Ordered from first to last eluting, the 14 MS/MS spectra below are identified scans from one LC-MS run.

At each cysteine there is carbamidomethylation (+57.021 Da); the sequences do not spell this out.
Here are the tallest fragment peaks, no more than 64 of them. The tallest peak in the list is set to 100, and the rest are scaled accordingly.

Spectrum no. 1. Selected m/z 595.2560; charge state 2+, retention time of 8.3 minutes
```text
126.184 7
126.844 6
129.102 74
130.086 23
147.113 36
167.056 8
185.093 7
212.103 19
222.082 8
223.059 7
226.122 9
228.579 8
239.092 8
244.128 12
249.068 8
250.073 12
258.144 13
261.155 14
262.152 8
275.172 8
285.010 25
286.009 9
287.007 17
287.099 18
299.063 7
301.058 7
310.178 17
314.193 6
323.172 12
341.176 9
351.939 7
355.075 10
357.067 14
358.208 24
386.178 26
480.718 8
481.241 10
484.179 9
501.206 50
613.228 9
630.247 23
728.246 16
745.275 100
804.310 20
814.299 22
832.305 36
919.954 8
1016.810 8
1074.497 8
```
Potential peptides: {"RNDDEDSPNK": "high, 99%"}
Mods: none
Calculated mass: 1188.5007 Da
Precursor neutral mass: 1188.497 Da
Order taken from the database: R1-D3
Assignments:
```text
126.184 7 unknown
126.844 6 unknown
129.102 74 y1-H2O
130.086 23 y1-NH3
147.113 36 y1
167.056 8 unknown
185.093 7 int(SP)
212.103 19 int(PN)
222.082 8 unknown
223.059 7 unknown
226.122 9 unknown
228.579 8 unknown
239.092 8 unknown
244.128 12 y2-NH3
249.068 8 unknown
250.073 12 unknown
258.144 13 unknown
261.155 14 y2
262.152 8 unknown
275.172 8 unknown
285.010 25 unknown
286.009 9 unknown
287.007 17 unknown
287.099 18 unknown
299.063 7 unknown
301.058 7 unknown
310.178 17 unknown
314.193 6 unknown
323.172 12 unknown
341.176 9 unknown
351.939 7 unknown
355.075 10 unknown
357.067 14 unknown
358.208 24 y3
386.178 26 b3
480.718 8 unknown
481.241 10 unknown
484.179 9 b4-NH3
501.206 50 b4
613.228 9 unknown
630.247 23 b5
728.246 16 b6-NH3
745.275 100 b6
804.310 20 a7
814.299 22 b7-H2O
832.305 36 b7
919.954 8 unknown
1016.810 8 unknown
1074.497 8 unknown
```

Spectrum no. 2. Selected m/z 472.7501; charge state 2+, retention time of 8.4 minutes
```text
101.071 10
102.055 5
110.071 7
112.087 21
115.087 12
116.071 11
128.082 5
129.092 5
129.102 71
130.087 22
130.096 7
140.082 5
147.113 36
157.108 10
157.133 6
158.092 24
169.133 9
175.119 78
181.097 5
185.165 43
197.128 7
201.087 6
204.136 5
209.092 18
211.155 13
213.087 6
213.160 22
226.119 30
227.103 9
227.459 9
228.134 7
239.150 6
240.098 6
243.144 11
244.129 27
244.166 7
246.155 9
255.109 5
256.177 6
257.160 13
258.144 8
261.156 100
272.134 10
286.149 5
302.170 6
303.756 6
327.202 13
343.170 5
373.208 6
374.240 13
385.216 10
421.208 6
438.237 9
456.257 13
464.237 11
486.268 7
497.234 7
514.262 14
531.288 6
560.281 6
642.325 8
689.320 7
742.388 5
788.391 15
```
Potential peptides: {"RVEEQQR": "high, 99%"}
Mods: none
Calculated mass: 943.4835 Da
Precursor neutral mass: 943.486 Da
Order taken from the database: none
Assignments:
```text
101.071 10 imm Q
102.055 5 imm E
110.071 7 unknown
112.087 21 imm R-NH3
115.087 12 unknown
116.071 11 unknown
128.082 5 unknown
129.092 5 unknown
129.102 71 unknown
130.087 22 unknown
130.096 7 unknown
140.082 5 unknown
147.113 36 unknown
157.108 10 y1-H2O
157.133 6 unknown
158.092 24 y1-NH3
169.133 9 unknown
175.119 78 y1
181.097 5 unknown
185.165 43 unknown
197.128 7 unknown
201.087 6 unknown
204.136 5 unknown
209.092 18 unknown
211.155 13 unknown
213.087 6 unknown
213.160 22 unknown
226.119 30 unknown
227.103 9 unknown
227.459 9 unknown
228.134 7 unknown
239.150 6 b2-NH3
240.098 6 unknown
243.144 11 unknown
244.129 27 unknown
244.166 7 unknown
246.155 9 unknown
255.109 5 unknown
256.177 6 b2
257.160 13 unknown
258.144 8 unknown
261.156 100 unknown
272.134 10 y4-NH3^2
286.149 5 y2-NH3
302.170 6 unknown
303.756 6 unknown
327.202 13 unknown
343.170 5 unknown
373.208 6 unknown
374.240 13 unknown
385.216 10 b3
421.208 6 unknown
438.237 9 unknown
456.257 13 unknown
464.237 11 precursor-NH3^2
486.268 7 a4
497.234 7 b4-NH3
514.262 14 b4
531.288 6 unknown
560.281 6 y4
642.325 8 b5
689.320 7 y5
742.388 5 unknown
788.391 15 y6
```

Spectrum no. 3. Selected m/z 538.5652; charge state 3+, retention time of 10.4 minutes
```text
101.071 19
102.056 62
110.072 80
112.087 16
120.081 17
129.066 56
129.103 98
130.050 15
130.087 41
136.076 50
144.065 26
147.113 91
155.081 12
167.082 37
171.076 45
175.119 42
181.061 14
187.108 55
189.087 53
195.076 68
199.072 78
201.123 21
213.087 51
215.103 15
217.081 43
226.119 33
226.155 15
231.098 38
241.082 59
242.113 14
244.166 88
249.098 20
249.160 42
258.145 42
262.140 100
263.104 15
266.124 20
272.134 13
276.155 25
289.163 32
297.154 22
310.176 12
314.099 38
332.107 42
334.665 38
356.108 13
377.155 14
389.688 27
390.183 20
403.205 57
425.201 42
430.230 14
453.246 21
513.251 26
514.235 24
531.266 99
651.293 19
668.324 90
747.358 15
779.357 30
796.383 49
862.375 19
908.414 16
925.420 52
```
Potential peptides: {"EEDTDVEQHQNNR": "high, 99%"}
Mods: none
Calculated mass: 1612.6714 Da
Precursor neutral mass: 1612.674 Da
Order taken from the database: E1-V6
Assignments:
```text
101.071 19 imm Q
102.056 62 a1
110.072 80 imm H
112.087 16 imm R-NH3
120.081 17 unknown
129.066 56 unknown
129.103 98 unknown
130.050 15 unknown
130.087 41 unknown
136.076 50 unknown
144.065 26 unknown
147.113 91 unknown
155.081 12 unknown
167.082 37 unknown
171.076 45 unknown
175.119 42 y1
181.061 14 unknown
187.108 55 unknown
189.087 53 unknown
195.076 68 unknown
199.072 78 unknown
201.123 21 unknown
213.087 51 unknown
215.103 15 unknown
217.081 43 unknown
226.119 33 unknown
226.155 15 unknown
231.098 38 a2
241.082 59 b2-H2O
242.113 14 unknown
244.166 88 unknown
249.098 20 unknown
249.160 42 unknown
258.145 42 unknown
262.140 100 unknown
263.104 15 unknown
266.124 20 unknown
272.134 13 y2-NH3
276.155 25 unknown
289.163 32 y2
297.154 22 unknown
310.176 12 unknown
314.099 38 int(DTD-H2O)
332.107 42 int(DTD)
334.665 38 y5^2
356.108 13 b3-H2O
377.155 14 unknown
389.688 27 unknown
390.183 20 y6-NH3^2
403.205 57 y3
425.201 42 unknown
430.230 14 unknown
453.246 21 unknown
513.251 26 y4-H2O
514.235 24 y4-NH3
531.266 99 y4
651.293 19 y5-NH3
668.324 90 y5
747.358 15 unknown
779.357 30 y6-NH3
796.383 49 y6
862.375 19 unknown
908.414 16 unknown
925.420 52 y7
```

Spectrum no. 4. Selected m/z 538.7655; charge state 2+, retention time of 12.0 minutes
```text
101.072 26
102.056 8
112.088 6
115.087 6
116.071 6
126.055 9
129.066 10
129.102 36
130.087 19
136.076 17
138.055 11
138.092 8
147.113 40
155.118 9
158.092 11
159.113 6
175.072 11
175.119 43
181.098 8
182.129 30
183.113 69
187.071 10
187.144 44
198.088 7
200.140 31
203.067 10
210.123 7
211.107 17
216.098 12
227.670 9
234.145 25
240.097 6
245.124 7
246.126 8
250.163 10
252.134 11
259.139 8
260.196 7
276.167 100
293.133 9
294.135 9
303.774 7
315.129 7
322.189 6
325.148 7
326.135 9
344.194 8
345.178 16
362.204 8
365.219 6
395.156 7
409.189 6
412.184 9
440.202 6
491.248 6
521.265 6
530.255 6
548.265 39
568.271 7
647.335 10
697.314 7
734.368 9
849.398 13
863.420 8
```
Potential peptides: {"QVDSVGEQSK": "high, 99%"}
Mods: none
Calculated mass: 1075.5146 Da
Precursor neutral mass: 1075.516 Da
Order taken from the database: Q1-V2
Assignments:
```text
101.072 26 a1
102.056 8 imm E
112.088 6 unknown
115.087 6 unknown
116.071 6 unknown
126.055 9 unknown
129.066 10 unknown
129.102 36 y1-H2O
130.087 19 y1-NH3
136.076 17 unknown
138.055 11 unknown
138.092 8 unknown
147.113 40 y1
155.118 9 unknown
158.092 11 unknown
159.113 6 unknown
175.072 11 unknown
175.119 43 unknown
181.098 8 unknown
182.129 30 unknown
183.113 69 unknown
187.071 10 unknown
187.144 44 unknown
198.088 7 unknown
200.140 31 a2
203.067 10 unknown
210.123 7 b2-H2O
211.107 17 b2-NH3
216.098 12 unknown
227.670 9 unknown
234.145 25 y2
240.097 6 unknown
245.124 7 unknown
246.126 8 unknown
250.163 10 unknown
252.134 11 unknown
259.139 8 unknown
260.196 7 unknown
276.167 100 unknown
293.133 9 unknown
294.135 9 unknown
303.774 7 unknown
315.129 7 int(GEQ)
322.189 6 unknown
325.148 7 b3-H2O
326.135 9 b3-NH3
344.194 8 y3-H2O
345.178 16 y3-NH3
362.204 8 y3
365.219 6 unknown
395.156 7 unknown
409.189 6 unknown
412.184 9 b4-H2O
440.202 6 unknown
491.248 6 y4
521.265 6 unknown
530.255 6 precursor-NH3^2
548.265 39 y5
568.271 7 b6-H2O
647.335 10 y6
697.314 7 b7-H2O
734.368 9 y7
849.398 13 y8
863.420 8 unknown
```

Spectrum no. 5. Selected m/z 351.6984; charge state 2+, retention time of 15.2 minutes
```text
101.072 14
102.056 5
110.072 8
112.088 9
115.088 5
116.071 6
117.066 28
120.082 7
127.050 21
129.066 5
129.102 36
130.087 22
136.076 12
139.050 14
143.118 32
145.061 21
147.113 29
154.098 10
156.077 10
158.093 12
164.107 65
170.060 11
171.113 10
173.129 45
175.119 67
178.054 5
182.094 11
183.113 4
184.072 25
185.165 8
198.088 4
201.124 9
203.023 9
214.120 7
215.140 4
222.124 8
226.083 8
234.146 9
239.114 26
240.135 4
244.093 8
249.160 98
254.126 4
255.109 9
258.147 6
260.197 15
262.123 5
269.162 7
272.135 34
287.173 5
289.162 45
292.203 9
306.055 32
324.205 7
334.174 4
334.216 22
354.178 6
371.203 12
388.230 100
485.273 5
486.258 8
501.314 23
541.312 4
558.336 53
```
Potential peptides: {"GSGLVNR": "high, 99%"}
Mods: none
Calculated mass: 701.3820 Da
Precursor neutral mass: 701.382 Da
Order taken from the database: G1-S2
Assignments:
```text
101.072 14 unknown
102.056 5 unknown
110.072 8 unknown
112.088 9 imm R-NH3
115.088 5 unknown
116.071 6 unknown
117.066 28 a2
120.082 7 unknown
127.050 21 b2-H2O
129.066 5 unknown
129.102 36 unknown
130.087 22 unknown
136.076 12 unknown
139.050 14 unknown
143.118 32 unknown
145.061 21 b2
147.113 29 unknown
154.098 10 unknown
156.077 10 unknown
158.093 12 y1-NH3
164.107 65 unknown
170.060 11 unknown
171.113 10 unknown
173.129 45 unknown
175.119 67 y1
178.054 5 unknown
182.094 11 unknown
183.113 4 unknown
184.072 25 b3-H2O
185.165 8 unknown
198.088 4 unknown
201.124 9 unknown
203.023 9 unknown
214.120 7 unknown
215.140 4 unknown
222.124 8 unknown
226.083 8 unknown
234.146 9 unknown
239.114 26 unknown
240.135 4 int(SGL-H2O)
244.093 8 unknown
249.160 98 unknown
254.126 4 unknown
255.109 9 unknown
258.147 6 int(SGL)
260.197 15 unknown
262.123 5 unknown
269.162 7 unknown
272.135 34 y2-NH3
287.173 5 unknown
289.162 45 y2
292.203 9 unknown
306.055 32 unknown
324.205 7 unknown
334.174 4 unknown
334.216 22 unknown
354.178 6 unknown
371.203 12 y3-NH3
388.230 100 y3
485.273 5 unknown
486.258 8 unknown
501.314 23 y4
541.312 4 y5-NH3
558.336 53 y5
```

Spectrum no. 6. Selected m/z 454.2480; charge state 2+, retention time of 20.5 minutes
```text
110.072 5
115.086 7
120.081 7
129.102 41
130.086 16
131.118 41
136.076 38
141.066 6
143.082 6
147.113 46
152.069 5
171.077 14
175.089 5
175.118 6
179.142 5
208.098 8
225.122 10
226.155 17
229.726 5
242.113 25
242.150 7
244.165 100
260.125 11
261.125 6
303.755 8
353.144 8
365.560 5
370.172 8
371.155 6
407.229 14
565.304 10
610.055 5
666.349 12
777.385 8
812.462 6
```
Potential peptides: {"LQTSAYPK": "high, 99%"}
Mods: none
Calculated mass: 906.4811 Da
Precursor neutral mass: 906.481 Da
Order taken from the database: L1-Q2, S4-A5
Assignments:
```text
110.072 5 unknown
115.086 7 unknown
120.081 7 unknown
129.102 41 y1-H2O
130.086 16 y1-NH3
131.118 41 unknown
136.076 38 imm Y
141.066 6 unknown
143.082 6 unknown
147.113 46 y1
152.069 5 unknown
171.077 14 unknown
175.089 5 unknown
175.118 6 unknown
179.142 5 unknown
208.098 8 unknown
225.122 10 b2-NH3
226.155 17 y2-H2O
229.726 5 unknown
242.113 25 int(TSA-H2O)
242.150 7 b2
244.165 100 y2
260.125 11 int(TSA)
261.125 6 int(YP)
303.755 8 unknown
353.144 8 unknown
365.560 5 unknown
370.172 8 unknown
371.155 6 unknown
407.229 14 y3
565.304 10 y5
610.055 5 unknown
666.349 12 y6
777.385 8 y7-NH3
812.462 6 unknown
```

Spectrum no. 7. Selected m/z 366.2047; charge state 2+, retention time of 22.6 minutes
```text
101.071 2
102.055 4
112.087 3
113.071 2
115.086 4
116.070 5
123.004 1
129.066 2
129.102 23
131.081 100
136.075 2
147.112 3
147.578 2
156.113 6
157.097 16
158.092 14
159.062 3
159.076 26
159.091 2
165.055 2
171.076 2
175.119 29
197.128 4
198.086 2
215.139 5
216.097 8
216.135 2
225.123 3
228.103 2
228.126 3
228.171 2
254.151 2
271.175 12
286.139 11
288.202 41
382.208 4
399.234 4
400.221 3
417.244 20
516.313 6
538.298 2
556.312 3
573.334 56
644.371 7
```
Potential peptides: {"SAGVELR": "high, 99%"}
Mods: none
Calculated mass: 730.3974 Da
Precursor neutral mass: 730.395 Da
Order taken from the database: none
Assignments:
```text
101.071 2 int(AG-CO)
102.055 4 imm E
112.087 3 imm R-NH3
113.071 2 unknown
115.086 4 unknown
116.070 5 unknown
123.004 1 unknown
129.066 2 int(AG)
129.102 23 int(GV-CO)
131.081 100 a2
136.075 2 unknown
147.112 3 unknown
147.578 2 unknown
156.113 6 unknown
157.097 16 int(GV)
158.092 14 y1-NH3
159.062 3 unknown
159.076 26 b2
159.091 2 unknown
165.055 2 unknown
171.076 2 unknown
175.119 29 y1
197.128 4 unknown
198.086 2 b3-H2O
215.139 5 unknown
216.097 8 b3
216.135 2 unknown
225.123 3 unknown
228.103 2 unknown
228.126 3 unknown
228.171 2 unknown
254.151 2 unknown
271.175 12 y2-NH3
286.139 11 int(GVE)
288.202 41 y2
382.208 4 unknown
399.234 4 y3-H2O
400.221 3 y3-NH3
417.244 20 y3
516.313 6 y4
538.298 2 unknown
556.312 3 y5-NH3
573.334 56 y5
644.371 7 y6
```

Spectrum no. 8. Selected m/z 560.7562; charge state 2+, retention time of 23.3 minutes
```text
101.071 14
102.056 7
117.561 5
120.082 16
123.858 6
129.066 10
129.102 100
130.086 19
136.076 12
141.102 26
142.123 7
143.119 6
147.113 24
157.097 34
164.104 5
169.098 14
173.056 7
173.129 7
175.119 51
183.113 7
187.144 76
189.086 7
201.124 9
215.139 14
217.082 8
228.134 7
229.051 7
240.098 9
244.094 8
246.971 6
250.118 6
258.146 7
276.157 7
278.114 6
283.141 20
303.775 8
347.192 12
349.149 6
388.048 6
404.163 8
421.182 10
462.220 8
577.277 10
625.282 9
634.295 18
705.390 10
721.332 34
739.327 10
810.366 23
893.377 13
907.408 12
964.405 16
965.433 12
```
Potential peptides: {"GVAGDSGGVMDR": "high, 99%"}
Mods: none
Calculated mass: 1119.4979 Da
Precursor neutral mass: 1119.498 Da
Order taken from the database: G1-V2, G4-D5, G8-V9, M10-D11
Assignments:
```text
101.071 14 unknown
102.056 7 unknown
117.561 5 unknown
120.082 16 unknown
123.858 6 unknown
129.066 10 unknown
129.102 100 a2
130.086 19 unknown
136.076 12 unknown
141.102 26 unknown
142.123 7 unknown
143.119 6 unknown
147.113 24 unknown
157.097 34 b2
164.104 5 unknown
169.098 14 unknown
173.056 7 unknown
173.129 7 unknown
175.119 51 y1
183.113 7 unknown
187.144 76 unknown
189.086 7 unknown
201.124 9 unknown
215.139 14 unknown
217.082 8 unknown
228.134 7 b3
229.051 7 unknown
240.098 9 unknown
244.094 8 int(AGD)
246.971 6 unknown
250.118 6 unknown
258.146 7 unknown
276.157 7 unknown
278.114 6 unknown
283.141 20 unknown
303.775 8 unknown
347.192 12 unknown
349.149 6 unknown
388.048 6 unknown
404.163 8 y3-NH3
421.182 10 y3
462.220 8 unknown
577.277 10 y5
625.282 9 unknown
634.295 18 y6
705.390 10 unknown
721.332 34 y7
739.327 10 unknown
810.366 23 unknown
893.377 13 y9
907.408 12 unknown
964.405 16 y10
965.433 12 unknown
```
Probably mixed in: TIPANYDAEK, 2+, precursor 561.28. Ions: y1 147.113, b2 215.139, y2 276.157, y3 347.192, y4 462.220, y5 625.282, y6 739.327, y7 810.366, y8 907.408

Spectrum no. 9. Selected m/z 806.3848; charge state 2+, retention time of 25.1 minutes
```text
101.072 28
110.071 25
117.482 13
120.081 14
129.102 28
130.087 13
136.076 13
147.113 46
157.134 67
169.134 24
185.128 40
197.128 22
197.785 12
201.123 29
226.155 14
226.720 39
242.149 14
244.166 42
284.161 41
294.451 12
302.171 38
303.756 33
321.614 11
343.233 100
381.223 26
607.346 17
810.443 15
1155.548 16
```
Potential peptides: {"ALGSQDDDLTSQHPK": "high, 99%"}
Mods: none
Calculated mass: 1610.7536 Da
Precursor neutral mass: 1610.755 Da
Order taken from the database: A1-L2, S4-Q5, L9-Q12
Assignments:
```text
101.072 28 imm Q
110.071 25 imm H
117.482 13 unknown
120.081 14 unknown
129.102 28 y1-H2O
130.087 13 y1-NH3
136.076 13 unknown
147.113 46 y1
157.134 67 a2
169.134 24 unknown
185.128 40 b2
197.128 22 unknown
197.785 12 unknown
201.123 29 unknown
226.155 14 y2-H2O
226.720 39 unknown
242.149 14 b3
244.166 42 y2
284.161 41 int(LTS-H2O)
294.451 12 unknown
302.171 38 int(LTS)
303.756 33 unknown
321.614 11 unknown
343.233 100 unknown
381.223 26 y3
607.346 17 unknown
810.443 15 y7
1155.548 16 y10
```

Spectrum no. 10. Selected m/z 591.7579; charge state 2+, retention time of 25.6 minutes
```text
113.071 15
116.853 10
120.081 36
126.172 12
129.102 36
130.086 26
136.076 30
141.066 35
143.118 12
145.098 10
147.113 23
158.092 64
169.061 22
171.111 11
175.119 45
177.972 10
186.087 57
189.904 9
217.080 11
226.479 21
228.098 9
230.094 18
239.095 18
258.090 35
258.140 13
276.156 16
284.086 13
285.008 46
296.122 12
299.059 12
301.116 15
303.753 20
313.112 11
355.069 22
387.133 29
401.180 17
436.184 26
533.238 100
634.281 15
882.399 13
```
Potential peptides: {"NADFTTPCEK": "high, 99%"}
Mods: only the fixed ones
Calculated mass: 1181.5023 Da
Precursor neutral mass: 1181.501 Da
Order taken from the database: N1-A2, F4-T5
Assignments:
```text
113.071 15 unknown
116.853 10 unknown
120.081 36 imm F
126.172 12 unknown
129.102 36 y1-H2O
130.086 26 y1-NH3
136.076 30 unknown
141.066 35 unknown
143.118 12 unknown
145.098 10 unknown
147.113 23 y1
158.092 64 a2
169.061 22 b2-NH3
171.111 11 unknown
175.119 45 unknown
177.972 10 unknown
186.087 57 b2
189.904 9 unknown
217.080 11 unknown
226.479 21 unknown
228.098 9 unknown
230.094 18 int(PC-CO)
239.095 18 unknown
258.090 35 int(PC)
258.140 13 y2-H2O
276.156 16 y2
284.086 13 b3-NH3
285.008 46 unknown
296.122 12 unknown
299.059 12 unknown
301.116 15 b3
303.753 20 unknown
313.112 11 unknown
355.069 22 unknown
387.133 29 int(PCE)
401.180 17 unknown
436.184 26 y3
533.238 100 y4
634.281 15 y5
882.399 13 y7
```

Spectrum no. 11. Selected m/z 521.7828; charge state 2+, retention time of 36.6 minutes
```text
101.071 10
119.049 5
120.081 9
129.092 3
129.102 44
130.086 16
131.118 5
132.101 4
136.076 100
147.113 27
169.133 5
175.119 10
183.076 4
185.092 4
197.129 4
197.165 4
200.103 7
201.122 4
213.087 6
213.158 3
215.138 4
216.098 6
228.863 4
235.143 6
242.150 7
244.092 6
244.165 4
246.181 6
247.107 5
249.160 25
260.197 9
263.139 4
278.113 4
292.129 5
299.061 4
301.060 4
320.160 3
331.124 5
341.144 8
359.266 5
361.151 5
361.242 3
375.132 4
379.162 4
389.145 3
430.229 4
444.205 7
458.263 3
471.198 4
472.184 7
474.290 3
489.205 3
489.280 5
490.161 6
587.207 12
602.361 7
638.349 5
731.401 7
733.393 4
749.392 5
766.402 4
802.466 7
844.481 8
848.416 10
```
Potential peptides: {"YLQYNTLK": "high, 98%"}
Mods: none
Calculated mass: 1041.5495 Da
Precursor neutral mass: 1041.551 Da
Order taken from the database: Y1-L2, Y4-N5
Assignments:
```text
101.071 10 imm Q
119.049 5 unknown
120.081 9 unknown
129.092 3 unknown
129.102 44 y1-H2O
130.086 16 y1-NH3
131.118 5 unknown
132.101 4 unknown
136.076 100 imm Y
147.113 27 y1
169.133 5 unknown
175.119 10 unknown
183.076 4 unknown
185.092 4 unknown
197.129 4 unknown
197.165 4 unknown
200.103 7 unknown
201.122 4 unknown
213.087 6 unknown
213.158 3 unknown
215.138 4 unknown
216.098 6 unknown
228.863 4 unknown
235.143 6 unknown
242.150 7 unknown
244.092 6 unknown
244.165 4 unknown
246.181 6 unknown
247.107 5 unknown
249.160 25 a2
260.197 9 y2
263.139 4 unknown
278.113 4 unknown
292.129 5 unknown
299.061 4 unknown
301.060 4 unknown
320.160 3 unknown
331.124 5 unknown
341.144 8 unknown
359.266 5 unknown
361.151 5 int(YNT-H2O)
361.242 3 y3
375.132 4 unknown
379.162 4 int(YNT)
389.145 3 unknown
430.229 4 unknown
444.205 7 unknown
458.263 3 y4-NH3
471.198 4 unknown
472.184 7 unknown
474.290 3 unknown
489.205 3 unknown
489.280 5 unknown
490.161 6 unknown
587.207 12 unknown
602.361 7 unknown
638.349 5 y5
731.401 7 unknown
733.393 4 unknown
749.392 5 y6-NH3
766.402 4 y6
802.466 7 unknown
844.481 8 unknown
848.416 10 unknown
```

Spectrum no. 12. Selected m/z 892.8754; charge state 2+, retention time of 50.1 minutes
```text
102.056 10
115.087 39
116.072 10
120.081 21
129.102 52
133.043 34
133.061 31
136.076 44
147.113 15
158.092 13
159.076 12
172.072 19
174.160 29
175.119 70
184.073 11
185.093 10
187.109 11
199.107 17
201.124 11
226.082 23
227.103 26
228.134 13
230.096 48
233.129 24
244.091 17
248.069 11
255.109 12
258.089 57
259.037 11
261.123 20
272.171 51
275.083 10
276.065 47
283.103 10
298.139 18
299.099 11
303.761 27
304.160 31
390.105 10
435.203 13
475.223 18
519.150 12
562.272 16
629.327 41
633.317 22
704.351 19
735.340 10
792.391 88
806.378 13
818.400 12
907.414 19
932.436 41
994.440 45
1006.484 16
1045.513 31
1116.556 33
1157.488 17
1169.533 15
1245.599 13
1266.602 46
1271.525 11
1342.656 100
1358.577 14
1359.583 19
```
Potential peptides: {"DCNEPYVDYPVEER": "high, 99%"}
Mods: only the fixed ones
Calculated mass: 1783.7359 Da
Precursor neutral mass: 1783.736 Da
Order taken from the database: D1-C2, P10-E12
Assignments:
```text
102.056 10 imm E
115.087 39 unknown
116.072 10 unknown
120.081 21 unknown
129.102 52 unknown
133.043 34 imm C(cam)
133.061 31 unknown
136.076 44 imm Y
147.113 15 unknown
158.092 13 y1-NH3
159.076 12 unknown
172.072 19 unknown
174.160 29 unknown
175.119 70 y1
184.073 11 unknown
185.093 10 unknown
187.109 11 unknown
199.107 17 unknown
201.124 11 unknown
226.082 23 unknown
227.103 26 unknown
228.134 13 unknown
230.096 48 unknown
233.129 24 unknown
244.091 17 unknown
248.069 11 a2
255.109 12 unknown
258.089 57 unknown
259.037 11 unknown
261.123 20 unknown
272.171 51 unknown
275.083 10 unknown
276.065 47 b2
283.103 10 unknown
298.139 18 unknown
299.099 11 unknown
303.761 27 unknown
304.160 31 y2
390.105 10 b3
435.203 13 unknown
475.223 18 unknown
519.150 12 b4
562.272 16 unknown
629.327 41 y5
633.317 22 unknown
704.351 19 unknown
735.340 10 int(PYVDYP)
792.391 88 y6
806.378 13 unknown
818.400 12 unknown
907.414 19 y7
932.436 41 unknown
994.440 45 unknown
1006.484 16 y8
1045.513 31 unknown
1116.556 33 unknown
1157.488 17 unknown
1169.533 15 y9
1245.599 13 unknown
1266.602 46 y10
1271.525 11 unknown
1342.656 100 unknown
1358.577 14 unknown
1359.583 19 unknown
```

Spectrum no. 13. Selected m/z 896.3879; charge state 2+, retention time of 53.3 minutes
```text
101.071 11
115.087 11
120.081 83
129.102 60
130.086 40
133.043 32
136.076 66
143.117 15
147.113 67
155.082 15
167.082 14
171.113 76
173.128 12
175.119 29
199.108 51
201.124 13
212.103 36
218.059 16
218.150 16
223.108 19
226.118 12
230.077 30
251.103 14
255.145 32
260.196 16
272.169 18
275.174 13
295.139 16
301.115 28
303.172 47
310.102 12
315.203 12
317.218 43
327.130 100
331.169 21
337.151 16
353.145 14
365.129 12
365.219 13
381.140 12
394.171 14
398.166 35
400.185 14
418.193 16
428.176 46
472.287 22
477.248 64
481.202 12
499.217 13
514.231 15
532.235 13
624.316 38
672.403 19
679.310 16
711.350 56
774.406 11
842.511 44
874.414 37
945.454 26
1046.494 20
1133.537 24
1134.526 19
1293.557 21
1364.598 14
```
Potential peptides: {"TPNDACSTAYSFCGLK": "high, 99%"}
Mods: only the fixed ones
Calculated mass: 1790.7604 Da
Precursor neutral mass: 1790.761 Da
Order taken from the database: T1-P2, N3-D4
Assignments:
```text
101.071 11 unknown
115.087 11 unknown
120.081 83 imm F
129.102 60 y1-H2O
130.086 40 y1-NH3
133.043 32 imm C(cam)
136.076 66 imm Y
143.117 15 unknown
147.113 67 y1
155.082 15 unknown
167.082 14 unknown
171.113 76 a2
173.128 12 unknown
175.119 29 unknown
199.108 51 b2
201.124 13 unknown
212.103 36 int(PN)
218.059 16 int(CG)
218.150 16 unknown
223.108 19 int(YS-CO)
226.118 12 unknown
230.077 30 int(ND)
251.103 14 int(YS)
255.145 32 unknown
260.196 16 y2
272.169 18 unknown
275.174 13 unknown
295.139 16 b3-H2O
301.115 28 int(NDA)
303.172 47 unknown
310.102 12 unknown
315.203 12 unknown
317.218 43 y3
327.130 100 int(PND)
331.169 21 unknown
337.151 16 unknown
353.145 14 unknown
365.129 12 int(FCG)
365.219 13 unknown
381.140 12 unknown
394.171 14 unknown
398.166 35 int(PNDA)
400.185 14 a4
418.193 16 unknown
428.176 46 b4
472.287 22 unknown
477.248 64 y4
481.202 12 b5-H2O
499.217 13 b5
514.231 15 unknown
532.235 13 unknown
624.316 38 y5
672.403 19 unknown
679.310 16 unknown
711.350 56 y6
774.406 11 unknown
842.511 44 unknown
874.414 37 y7
945.454 26 y8
1046.494 20 y9
1133.537 24 y10
1134.526 19 unknown
1293.557 21 y11
1364.598 14 y12
```

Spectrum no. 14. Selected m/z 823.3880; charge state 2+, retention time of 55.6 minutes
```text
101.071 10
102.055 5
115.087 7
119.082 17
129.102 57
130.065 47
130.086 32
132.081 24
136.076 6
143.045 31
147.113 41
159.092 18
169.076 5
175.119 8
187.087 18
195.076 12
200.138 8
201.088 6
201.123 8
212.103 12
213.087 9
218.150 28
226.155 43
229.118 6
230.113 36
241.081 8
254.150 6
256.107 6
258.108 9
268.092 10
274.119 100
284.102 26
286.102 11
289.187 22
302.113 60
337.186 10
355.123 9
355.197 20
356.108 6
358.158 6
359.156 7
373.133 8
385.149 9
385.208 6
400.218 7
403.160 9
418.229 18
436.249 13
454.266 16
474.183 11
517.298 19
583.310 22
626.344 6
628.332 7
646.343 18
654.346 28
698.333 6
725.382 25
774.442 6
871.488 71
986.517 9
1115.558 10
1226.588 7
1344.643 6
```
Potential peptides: {"DWTQEDPKEVEAAK": "high, 99%"}
Mods: none
Calculated mass: 1644.7631 Da
Precursor neutral mass: 1644.761 Da
Order taken from the database: D1-W2
Assignments:
```text
101.071 10 imm Q
102.055 5 imm E
115.087 7 unknown
119.082 17 unknown
129.102 57 y1-H2O
130.065 47 unknown
130.086 32 y1-NH3
132.081 24 unknown
136.076 6 unknown
143.045 31 unknown
147.113 41 y1
159.092 18 imm W
169.076 5 unknown
175.119 8 unknown
187.087 18 unknown
195.076 12 unknown
200.138 8 y2-H2O
201.088 6 int(EA)
201.123 8 y2-NH3
212.103 12 int(TQ-H2O)
213.087 9 int(DP)
218.150 28 y2
226.155 43 int(PK)
229.118 6 int(EV)
230.113 36 int(TQ)
241.081 8 unknown
254.150 6 unknown
256.107 6 unknown
258.108 9 int(QE)
268.092 10 unknown
274.119 100 a2
284.102 26 b2-H2O
286.102 11 unknown
289.187 22 y3
302.113 60 b2
337.186 10 int(PKE-H2O)
355.123 9 int(QED-H2O)
355.197 20 int(PKE)
356.108 6 unknown
358.158 6 int(EVE)
359.156 7 int(TQE)
373.133 8 int(QED)
385.149 9 b3-H2O
385.208 6 unknown
400.218 7 y4-H2O
403.160 9 b3
418.229 18 y4
436.249 13 y8^2
454.266 16 int(PKEV)
474.183 11 int(TQED)
517.298 19 y5
583.310 22 int(PKEVE)
626.344 6 unknown
628.332 7 y6-H2O
646.343 18 y6
654.346 28 int(PKEVEA)
698.333 6 unknown
725.382 25 unknown
774.442 6 y7
871.488 71 y8
986.517 9 y9
1115.558 10 y10
1226.588 7 y11-NH3
1344.643 6 unknown
```

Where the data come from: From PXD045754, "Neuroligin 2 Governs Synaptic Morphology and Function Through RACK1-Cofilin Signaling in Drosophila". The specimen is from Drosophila melanogaster. Recorded for this sample: extract: affinity pull-down. Protease: trypsin. The spectra come from Q Exactive, and fragmentation was by HCD.